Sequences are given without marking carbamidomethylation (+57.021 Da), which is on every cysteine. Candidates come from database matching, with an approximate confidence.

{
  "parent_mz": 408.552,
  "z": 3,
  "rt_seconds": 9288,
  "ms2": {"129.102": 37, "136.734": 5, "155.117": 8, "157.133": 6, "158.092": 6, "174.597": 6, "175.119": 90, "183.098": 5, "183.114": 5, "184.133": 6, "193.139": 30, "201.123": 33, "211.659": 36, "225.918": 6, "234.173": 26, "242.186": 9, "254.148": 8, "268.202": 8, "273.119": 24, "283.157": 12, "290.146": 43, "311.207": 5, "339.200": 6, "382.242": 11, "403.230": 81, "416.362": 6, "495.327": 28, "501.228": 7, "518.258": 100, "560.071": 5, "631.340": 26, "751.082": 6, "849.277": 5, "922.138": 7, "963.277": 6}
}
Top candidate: LKS(+79.97)LALDIDR - high, 98%
PTMs: phosphorylation on S3
Molecular formula: C50H91N14O19P
Monoisotopic mass: 1222.6323 Da
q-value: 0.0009
Order taken from the database: L1-K2, S3-A5
Ion assignments: {"y1-NH3": 158.092, "y1": 175.119, "b2": 242.186, "y2-NH3": 273.119, "y2": 290.146, "b3-H3PO4": 311.207, "y3": 403.230, "b5-H3PO4": 495.327, "y4-NH3": 501.228, "y4": 518.258, "y5": 631.340}

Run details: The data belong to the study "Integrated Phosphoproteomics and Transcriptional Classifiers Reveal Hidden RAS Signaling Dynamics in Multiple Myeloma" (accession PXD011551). Sample: Homo sapiens. Proteolysis: trypsin. Instrument and fragmentation method: Q Exactive Plus, HCD.